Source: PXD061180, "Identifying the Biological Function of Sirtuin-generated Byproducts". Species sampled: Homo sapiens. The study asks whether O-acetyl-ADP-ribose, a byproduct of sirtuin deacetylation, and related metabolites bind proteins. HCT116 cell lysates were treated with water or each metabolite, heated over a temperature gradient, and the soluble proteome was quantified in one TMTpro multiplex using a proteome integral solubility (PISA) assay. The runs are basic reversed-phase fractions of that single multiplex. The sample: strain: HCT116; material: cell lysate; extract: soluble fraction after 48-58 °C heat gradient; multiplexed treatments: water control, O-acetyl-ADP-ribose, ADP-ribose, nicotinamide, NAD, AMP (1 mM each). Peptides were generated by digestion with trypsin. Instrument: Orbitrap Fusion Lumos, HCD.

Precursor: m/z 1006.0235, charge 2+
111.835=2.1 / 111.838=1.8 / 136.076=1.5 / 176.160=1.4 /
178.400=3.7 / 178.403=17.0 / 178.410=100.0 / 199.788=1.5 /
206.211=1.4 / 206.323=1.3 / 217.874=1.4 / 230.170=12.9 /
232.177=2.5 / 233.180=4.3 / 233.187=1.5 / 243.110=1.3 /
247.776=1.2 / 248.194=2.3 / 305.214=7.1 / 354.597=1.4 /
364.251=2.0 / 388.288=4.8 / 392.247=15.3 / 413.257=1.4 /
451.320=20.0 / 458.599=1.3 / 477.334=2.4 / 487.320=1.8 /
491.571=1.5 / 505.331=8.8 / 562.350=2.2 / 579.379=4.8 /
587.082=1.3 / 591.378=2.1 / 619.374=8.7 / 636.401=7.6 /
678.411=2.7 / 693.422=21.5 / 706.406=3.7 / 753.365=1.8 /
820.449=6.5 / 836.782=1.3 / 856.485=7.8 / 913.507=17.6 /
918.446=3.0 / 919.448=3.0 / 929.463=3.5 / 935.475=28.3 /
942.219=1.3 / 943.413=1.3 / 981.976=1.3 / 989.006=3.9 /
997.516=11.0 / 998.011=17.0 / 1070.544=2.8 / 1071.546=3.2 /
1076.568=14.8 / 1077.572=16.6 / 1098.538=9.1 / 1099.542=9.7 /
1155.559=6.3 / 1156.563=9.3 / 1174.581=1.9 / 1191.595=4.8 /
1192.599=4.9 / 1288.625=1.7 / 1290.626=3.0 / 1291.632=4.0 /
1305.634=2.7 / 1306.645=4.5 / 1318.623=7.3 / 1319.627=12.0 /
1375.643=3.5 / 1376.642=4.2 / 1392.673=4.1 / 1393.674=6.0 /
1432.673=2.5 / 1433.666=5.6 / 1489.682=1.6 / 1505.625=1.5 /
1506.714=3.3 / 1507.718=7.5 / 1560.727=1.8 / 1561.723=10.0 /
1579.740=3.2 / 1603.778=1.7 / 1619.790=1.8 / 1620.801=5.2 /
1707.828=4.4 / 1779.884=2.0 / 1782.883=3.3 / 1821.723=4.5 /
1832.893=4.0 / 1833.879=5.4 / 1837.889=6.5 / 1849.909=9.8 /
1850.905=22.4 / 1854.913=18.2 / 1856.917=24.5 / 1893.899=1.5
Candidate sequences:
- [+304.2071]-SLNSNDYGYGGQK[+304.2071]	99%
Chemical formula: C75[13C]14H137N19[15N]4O29; Calculated mass: 2010.0304 Da; Share of listed intensity explained: 48%; Protein: Far upstream element-binding protein 1 (FUBP1, Q96AE4); Location: 52-64; Termini: one end was not made by the enzyme; Residues whose order the peaks leave open: none
Ions assigned:
* 136.076 = imm Y
* 243.110 = internal GGQ
* 305.214 = intact tag
* 364.251 = a1
* 392.247 = b1
* 451.320 = y1
* 477.334 = a2
* 487.320 = b2-H2O
* 505.331 = b2
* 562.350 = y2-NH3
* 579.379 = y2
* 591.378 = a3
* 619.374 = b3
* 636.401 = y3
* 678.411 = a4
* 693.422 = y4
* 706.406 = b4
* 820.449 = b5
* 856.485 = y5
* 913.507 = y6
* 918.446 = b6-NH3
* 919.448 = b6-NH3 isotope
* 935.475 = b6
* 997.516 = parent-NH3^2+
* 998.011 = parent-NH3^2+ isotope
* 1070.544 = a7
* 1071.546 = a7 isotope
* 1076.568 = y7
* 1077.572 = y7 isotope
* 1098.538 = b7
* 1099.542 = b7 isotope
* 1155.559 = b8
* 1191.595 = y8
* 1192.599 = y8 isotope
* 1288.625 = y9-NH3
* 1290.626 = a9
* 1291.632 = a9 isotope
* 1305.634 = y9
* 1318.623 = b9
* 1375.643 = b10
* 1376.642 = b10 isotope
* 1392.673 = y10
* 1393.674 = y10 isotope
* 1432.673 = b11
* 1489.682 = y11-NH3
* 1506.714 = y11
* 1560.727 = b12
* 1619.790 = y12